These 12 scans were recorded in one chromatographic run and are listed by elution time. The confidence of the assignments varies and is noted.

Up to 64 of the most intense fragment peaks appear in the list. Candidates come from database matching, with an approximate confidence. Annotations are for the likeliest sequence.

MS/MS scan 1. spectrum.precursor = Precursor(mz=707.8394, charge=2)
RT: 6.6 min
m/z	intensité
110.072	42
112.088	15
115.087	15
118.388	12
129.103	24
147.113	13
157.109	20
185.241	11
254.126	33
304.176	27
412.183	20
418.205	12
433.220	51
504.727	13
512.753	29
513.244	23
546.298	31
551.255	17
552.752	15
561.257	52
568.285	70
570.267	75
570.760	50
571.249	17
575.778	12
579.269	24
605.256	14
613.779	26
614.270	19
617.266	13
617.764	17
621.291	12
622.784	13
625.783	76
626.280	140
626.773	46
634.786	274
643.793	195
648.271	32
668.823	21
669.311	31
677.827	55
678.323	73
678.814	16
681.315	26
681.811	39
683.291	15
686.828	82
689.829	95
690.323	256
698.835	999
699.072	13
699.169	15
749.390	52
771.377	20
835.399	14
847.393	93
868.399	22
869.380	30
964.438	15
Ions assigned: y1 147.113, y3 412.183, y4 568.285, b2 304.176, b3 433.220, b7 847.393, b10^2 634.786, y1-H2O 129.103, y4-NH3 551.255, y7-H2O 835.399, y7-H2O^2 418.205, y8-H2O 964.438, b10-H2O^2 625.783, b10-NH3^2 626.280, p-H2O^2 698.835, immonium R-NH3 112.088
Top hit: RFEEAVDRNEK, carrying a sodium ion in place of a proton (+21.982 Da) at an undetermined site (probable, 90%)

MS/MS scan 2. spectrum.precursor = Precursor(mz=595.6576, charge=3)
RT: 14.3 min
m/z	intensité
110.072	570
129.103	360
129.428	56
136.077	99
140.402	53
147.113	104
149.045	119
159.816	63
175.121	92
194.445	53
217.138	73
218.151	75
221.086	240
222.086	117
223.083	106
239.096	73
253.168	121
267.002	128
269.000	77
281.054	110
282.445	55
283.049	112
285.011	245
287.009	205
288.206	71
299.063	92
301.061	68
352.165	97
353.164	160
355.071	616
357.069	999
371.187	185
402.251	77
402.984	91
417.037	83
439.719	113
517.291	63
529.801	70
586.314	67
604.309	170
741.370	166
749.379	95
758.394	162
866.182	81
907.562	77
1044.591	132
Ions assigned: y1 175.121, y2 288.206, y3 402.251, y5 604.309, y6 741.370, y6^2 371.187, y7^2 439.719, y13^2 758.394, b9 1044.591, b13^2 749.379, b2-NH3 253.168, immonium H 110.072
Top hit: IRPPTQLTHHSN(deam)NLR (probable, 85%) or IRPPTQLTHHSNN(deam)LR (outside chance, 15%)
Explained intensity: 28%

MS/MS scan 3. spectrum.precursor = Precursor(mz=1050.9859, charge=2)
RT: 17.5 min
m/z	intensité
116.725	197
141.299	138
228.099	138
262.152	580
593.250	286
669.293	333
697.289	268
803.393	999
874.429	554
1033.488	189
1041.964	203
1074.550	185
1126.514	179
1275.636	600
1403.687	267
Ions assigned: y2 262.152, y5 593.250, y7 803.393, y8 874.429, y10 1074.550, y12 1275.636, y13 1403.687, b7 697.289, a7 669.293, p-NH3^2 1041.964
Top hit: SVNSDGHQSNSIAPISEDSR at M+1 (probable, 90%)
Explained intensity: 84%

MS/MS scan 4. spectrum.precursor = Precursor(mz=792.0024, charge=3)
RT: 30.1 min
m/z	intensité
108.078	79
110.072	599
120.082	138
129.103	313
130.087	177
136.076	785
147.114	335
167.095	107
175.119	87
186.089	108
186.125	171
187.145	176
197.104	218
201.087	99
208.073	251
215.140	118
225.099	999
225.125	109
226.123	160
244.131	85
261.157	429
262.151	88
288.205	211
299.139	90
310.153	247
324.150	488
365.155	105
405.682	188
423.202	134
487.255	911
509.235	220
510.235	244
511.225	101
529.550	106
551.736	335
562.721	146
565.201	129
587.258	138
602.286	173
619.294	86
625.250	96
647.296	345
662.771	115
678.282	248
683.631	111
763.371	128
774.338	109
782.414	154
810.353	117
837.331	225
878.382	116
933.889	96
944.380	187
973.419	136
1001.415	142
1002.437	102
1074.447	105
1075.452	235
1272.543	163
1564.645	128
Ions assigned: y1 147.114, y2 261.157, y4 487.255, y4^2 244.131, y5 602.286, y11 1272.543, y13 1564.645, y18^2 1075.452, b2 225.099, b5 510.235, b6 647.296, b6^2 324.150, b7 810.353, b7^2 405.682, b8 973.419, b9^2 551.736, b10^2 587.258, b11^2 662.771, b14^2 837.331, b16^2 944.380, y1-H2O 129.103, y1-NH3 130.087, a2 197.104, a6 619.294, EA internal 201.087, HGEV internal 423.202, immonium H 110.072, immonium Y 136.076
Top hit: SHGEVHYYEAEAYDVDPENK and a sodium ion in place of a proton (+21.982 Da), position not fixed by the fragments (probable, 90%)

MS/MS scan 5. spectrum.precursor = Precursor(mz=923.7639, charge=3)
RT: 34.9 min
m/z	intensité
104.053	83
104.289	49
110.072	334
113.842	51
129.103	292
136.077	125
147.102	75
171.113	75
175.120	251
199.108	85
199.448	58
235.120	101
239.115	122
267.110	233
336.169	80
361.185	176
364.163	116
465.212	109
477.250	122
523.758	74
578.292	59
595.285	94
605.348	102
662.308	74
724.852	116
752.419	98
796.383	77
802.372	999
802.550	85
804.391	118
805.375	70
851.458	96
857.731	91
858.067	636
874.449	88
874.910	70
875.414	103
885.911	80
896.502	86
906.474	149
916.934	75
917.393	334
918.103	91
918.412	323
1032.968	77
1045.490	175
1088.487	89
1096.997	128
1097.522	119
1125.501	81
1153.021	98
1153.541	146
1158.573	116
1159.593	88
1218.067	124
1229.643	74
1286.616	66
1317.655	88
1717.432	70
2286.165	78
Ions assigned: y1 175.120, y3 361.185, y7 802.372, y8 917.393, y9 1045.490, y10 1158.573, y16^2 874.910, y21^2 1153.021, y23^3 857.731, b2 199.108, b3 336.169, b4 465.212, b5 578.292, b19^2 1032.968, b20^2 1096.997, b11-H2O^2 595.285, b17-NH3^2 918.412, b20-NH3^2 1088.487, a2 171.113, PH internal 235.120, HE-CO internal 239.115, HE internal 267.110, PHE internal 364.163, immonium M 104.053, immonium H 110.072, y16^2 isotope 875.414
Top hit: TPHEIQEAN(deam)SVDMSALKDPQTDADR (probable, 95%) or TPHEIQ(deam)EANSVDMSALKDPQTDADR (outside chance, 5%)
Explained intensity: 54%

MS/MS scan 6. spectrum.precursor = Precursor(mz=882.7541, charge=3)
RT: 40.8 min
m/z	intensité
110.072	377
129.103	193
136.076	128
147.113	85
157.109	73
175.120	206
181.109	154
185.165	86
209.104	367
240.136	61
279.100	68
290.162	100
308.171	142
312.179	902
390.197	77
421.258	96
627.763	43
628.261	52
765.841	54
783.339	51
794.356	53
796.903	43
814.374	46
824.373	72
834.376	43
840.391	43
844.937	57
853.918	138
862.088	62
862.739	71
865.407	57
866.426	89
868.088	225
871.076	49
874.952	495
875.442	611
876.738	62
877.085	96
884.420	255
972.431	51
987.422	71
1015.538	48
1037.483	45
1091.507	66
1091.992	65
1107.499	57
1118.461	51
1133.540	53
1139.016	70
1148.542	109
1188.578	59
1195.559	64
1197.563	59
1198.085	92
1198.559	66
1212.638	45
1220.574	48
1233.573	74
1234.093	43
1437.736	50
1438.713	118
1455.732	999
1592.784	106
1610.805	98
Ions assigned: y1 147.113, y3 390.197, y9 1015.538, y14^2 796.903, b2 209.104, b3 308.171, b4 421.258, b11^2 627.763, b13^2 765.841, y1-H2O 129.103, b3-H2O 290.162, a2 181.109, p-H2O^3 876.738, p-NH3^3 877.085, immonium H 110.072, immonium Y 136.076, b11^2 isotope 628.261
Top hit: HAVLHDQQSEAIYTPLSTLNNEK with a calcium ion in place of two protons (+37.947 Da) (unlocalised) (uncertain, 40%)

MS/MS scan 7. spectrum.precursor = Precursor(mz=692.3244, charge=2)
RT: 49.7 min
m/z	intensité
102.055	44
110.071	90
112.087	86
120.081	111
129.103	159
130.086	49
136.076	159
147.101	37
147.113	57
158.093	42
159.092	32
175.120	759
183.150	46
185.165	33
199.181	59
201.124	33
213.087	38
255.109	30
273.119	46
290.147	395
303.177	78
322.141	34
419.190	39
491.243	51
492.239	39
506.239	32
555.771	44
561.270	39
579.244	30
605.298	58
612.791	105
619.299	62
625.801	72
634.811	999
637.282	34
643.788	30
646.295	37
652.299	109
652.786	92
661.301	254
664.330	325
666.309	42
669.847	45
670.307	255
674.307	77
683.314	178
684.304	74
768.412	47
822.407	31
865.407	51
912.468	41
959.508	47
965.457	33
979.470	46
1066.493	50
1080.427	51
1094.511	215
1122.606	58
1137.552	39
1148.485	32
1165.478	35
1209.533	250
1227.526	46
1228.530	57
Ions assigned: no assignments
Top hit: unknown

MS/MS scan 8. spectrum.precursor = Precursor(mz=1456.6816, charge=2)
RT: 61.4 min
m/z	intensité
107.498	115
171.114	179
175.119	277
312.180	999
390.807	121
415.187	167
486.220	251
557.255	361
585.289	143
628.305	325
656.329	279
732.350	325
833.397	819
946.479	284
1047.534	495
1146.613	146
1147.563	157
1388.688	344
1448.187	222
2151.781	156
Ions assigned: y1 175.119, y2 312.180, y6 732.350, y7 833.397, y8 946.479, y9 1047.534, y10 1146.613, y12 1388.688, b2 171.114, b6 585.289, b7 656.329, y4-NH3 557.255, p-NH3^2 1448.187, AVED internal 415.187
Top hit: VAVEDAAAEN(deam)GFSFDNQVTITGTFDHR (favoured, 65%) or VAVEDAAAENGFSFDNQVTITGTFDHR at M+1 (outside chance, 25%)

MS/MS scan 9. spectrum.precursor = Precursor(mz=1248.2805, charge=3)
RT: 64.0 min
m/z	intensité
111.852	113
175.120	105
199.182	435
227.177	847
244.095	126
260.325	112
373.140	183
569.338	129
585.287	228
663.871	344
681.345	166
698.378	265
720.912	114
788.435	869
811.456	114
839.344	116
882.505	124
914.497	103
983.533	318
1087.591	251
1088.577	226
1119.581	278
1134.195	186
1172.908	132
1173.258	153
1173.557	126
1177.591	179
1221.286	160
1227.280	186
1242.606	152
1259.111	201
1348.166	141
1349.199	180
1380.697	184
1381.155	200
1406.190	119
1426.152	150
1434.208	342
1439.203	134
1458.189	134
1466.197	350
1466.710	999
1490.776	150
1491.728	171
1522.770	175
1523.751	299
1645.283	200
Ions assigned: y1 175.120, y7 788.435, y12^2 663.871, y16^2 914.497, y19^2 1119.581, y25^2 1466.197, b2 227.177, b5 569.338, b6 698.378, b7 811.456, y19-CH4SO^2 1087.591, b6-NH3 681.345, a2 199.182, ENE internal 373.140, y25^2 isotope 1466.710
Top hit: ILVENEIGDENYDWSHM(ox)LQIGRPLDGESVIQR at M+1 (favoured, 75%) or ILVENEIGDEN(deam)YDWSHM(ox)LQIGRPLDGESVIQR (outside chance, 15%)

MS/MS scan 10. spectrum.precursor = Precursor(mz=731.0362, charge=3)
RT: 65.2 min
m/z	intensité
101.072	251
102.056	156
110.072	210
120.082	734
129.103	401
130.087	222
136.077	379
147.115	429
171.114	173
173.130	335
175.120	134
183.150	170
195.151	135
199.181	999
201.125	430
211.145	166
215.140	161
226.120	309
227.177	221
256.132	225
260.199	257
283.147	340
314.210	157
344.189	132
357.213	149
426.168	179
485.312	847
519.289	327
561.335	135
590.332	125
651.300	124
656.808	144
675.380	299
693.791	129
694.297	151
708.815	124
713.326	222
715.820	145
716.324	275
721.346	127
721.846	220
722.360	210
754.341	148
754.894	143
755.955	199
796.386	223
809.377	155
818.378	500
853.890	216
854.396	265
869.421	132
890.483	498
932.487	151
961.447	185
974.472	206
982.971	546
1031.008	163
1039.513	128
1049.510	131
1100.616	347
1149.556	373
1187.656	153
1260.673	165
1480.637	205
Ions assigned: y1 147.115, y2 260.199, y4 485.312, y6^2 344.189, y12^2 713.326, y14^2 818.378, y17^2 982.971, y18^2 1039.513, b2 227.177, b3 314.210, y1-H2O 129.103, y1-NH3 130.087, y14-H2O^2 809.377, y18-NH3^2 1031.008, a2 199.181, immonium Q 101.072, immonium E 102.056
Top hit: ILSLEPLNIETENSDPQLK with a calcium ion in place of two protons (+37.947 Da); the site is not settled (probable, 90%)

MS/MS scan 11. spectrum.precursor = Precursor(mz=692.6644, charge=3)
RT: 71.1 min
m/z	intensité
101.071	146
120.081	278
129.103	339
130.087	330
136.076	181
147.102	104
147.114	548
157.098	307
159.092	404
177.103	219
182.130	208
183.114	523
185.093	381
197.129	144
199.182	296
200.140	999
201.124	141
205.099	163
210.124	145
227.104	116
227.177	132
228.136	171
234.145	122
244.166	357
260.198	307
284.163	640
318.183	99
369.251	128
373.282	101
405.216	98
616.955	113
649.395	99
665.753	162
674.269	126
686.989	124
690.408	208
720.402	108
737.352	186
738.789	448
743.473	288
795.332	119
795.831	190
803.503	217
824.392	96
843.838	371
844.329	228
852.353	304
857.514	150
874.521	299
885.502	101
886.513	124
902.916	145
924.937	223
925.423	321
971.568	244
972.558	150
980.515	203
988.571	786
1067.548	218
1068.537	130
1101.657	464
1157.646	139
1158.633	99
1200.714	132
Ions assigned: y1 147.114, y2 260.198, y3 373.282, y16^2 924.937, y16^3 616.955, b2 228.136, y1-H2O 129.103, y1-NH3 130.087, b2-H2O 210.124, a1 101.071, a2 200.140, p-NH3^3 686.989
Top hit: QVPENPMPTEADIQDILK with a potassium ion in place of a proton (+37.956 Da) (unlocalised) (uncertain, 40%)

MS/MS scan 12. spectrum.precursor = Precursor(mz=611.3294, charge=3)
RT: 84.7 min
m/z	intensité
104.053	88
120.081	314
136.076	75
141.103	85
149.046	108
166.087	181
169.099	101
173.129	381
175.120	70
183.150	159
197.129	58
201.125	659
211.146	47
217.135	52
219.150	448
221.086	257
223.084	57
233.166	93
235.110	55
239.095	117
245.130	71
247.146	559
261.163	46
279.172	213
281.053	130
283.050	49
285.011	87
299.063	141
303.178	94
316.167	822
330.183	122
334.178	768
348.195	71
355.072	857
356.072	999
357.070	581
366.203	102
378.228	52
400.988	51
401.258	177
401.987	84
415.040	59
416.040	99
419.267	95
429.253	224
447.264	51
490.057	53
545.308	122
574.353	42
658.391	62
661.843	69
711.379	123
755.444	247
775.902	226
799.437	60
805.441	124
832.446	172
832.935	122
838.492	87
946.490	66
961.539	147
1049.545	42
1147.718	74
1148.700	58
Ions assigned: y1 175.120, y2 303.178, y4 545.308, y5 658.391, y6 755.444, y6^2 378.228, y11^2 661.843, y12^2 711.379, y13^2 775.902, y14^2 832.446, b2 169.099, b9 946.490, a2 141.103, immonium M 104.053
Top hit: APIEVLAETMPILEQR, carrying a sodium ion in place of a proton (+21.982 Da) at an undetermined site (uncertain, 40%)

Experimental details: The specimen is from Saccharomyces cerevisiae. The sample: material: mitochondria; genotype: fmp40 deletion; method: Orbitrap Exploris 480, DDA positive mode. Proteolytic enzyme: trypsin. Ion dissociation was performed by HCD.